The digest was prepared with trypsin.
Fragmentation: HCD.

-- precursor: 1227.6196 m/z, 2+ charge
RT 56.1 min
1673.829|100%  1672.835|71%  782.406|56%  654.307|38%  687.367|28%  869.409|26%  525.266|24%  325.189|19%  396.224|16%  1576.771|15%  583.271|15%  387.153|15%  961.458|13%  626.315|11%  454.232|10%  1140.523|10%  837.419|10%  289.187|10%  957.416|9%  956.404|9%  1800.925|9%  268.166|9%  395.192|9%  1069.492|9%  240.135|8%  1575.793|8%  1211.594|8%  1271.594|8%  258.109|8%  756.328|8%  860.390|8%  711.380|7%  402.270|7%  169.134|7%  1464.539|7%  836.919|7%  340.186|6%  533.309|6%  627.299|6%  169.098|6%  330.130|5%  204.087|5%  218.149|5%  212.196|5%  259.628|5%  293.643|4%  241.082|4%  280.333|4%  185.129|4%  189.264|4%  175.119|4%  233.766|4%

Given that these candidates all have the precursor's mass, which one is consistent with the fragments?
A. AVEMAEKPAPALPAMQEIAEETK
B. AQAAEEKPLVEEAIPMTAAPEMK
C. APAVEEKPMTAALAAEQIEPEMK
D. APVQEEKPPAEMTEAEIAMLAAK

Candidate D: APVQEEKPPAEMTEAEIAMLAAK. b and y ion matches: 0 for A, 0 for B, 2 for C and 16 for D.

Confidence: 0.99
Fragment annotation: 218.15 (y2), 289.19 (y3), 402.27 (y4), 533.31 (y5), 1575.79 (y15), 1672.84 (y16), 836.92 (y16 2+), 1800.93 (y17), 169.10 (b2), 268.17 (b3), 396.22 (b4), 525.27 (b5), 654.31 (b6), 782.41 (b7), 869.41 (b16 2+), 961.46 (b18 2+), 860.39 (b16-H2O 2+), 626.32 (a6), 185.13 (internal IA), 258.11 (internal QE), 325.19 (internal PVQ), 330.13 (internal EAE), 387.15 (internal QEE), 395.19 (internal PPAE), 454.23 (internal PVQE), 583.27 (internal PVQEE), 837.42 (y16 2+ iso1), 1673.83 (y16 iso1)